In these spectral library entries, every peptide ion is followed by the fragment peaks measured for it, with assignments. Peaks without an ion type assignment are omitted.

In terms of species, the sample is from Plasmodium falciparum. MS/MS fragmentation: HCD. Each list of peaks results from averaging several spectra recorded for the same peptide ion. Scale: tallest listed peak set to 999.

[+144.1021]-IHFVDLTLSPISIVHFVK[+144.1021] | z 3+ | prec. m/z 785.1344
110.071; 291 immonium H
145.108; 162 tag ion
201.123; 143 int(LS)
285.135; 123 int(HF)
291.215; 999 y1+
378.712; 173 b5++
390.283; 555 y2+
395.253; 100 b2+
476.772; 170 b7-H2O++
537.351; 566 y3+
542.319; 150 b3+
592.368; 138 y9++
641.392; 162 b4+
674.410; 562 y4+
756.415; 308 b5+
773.481; 189 y5+
869.499; 110 b6+
952.537; 143 b7-H2O+
Match confidence: 99%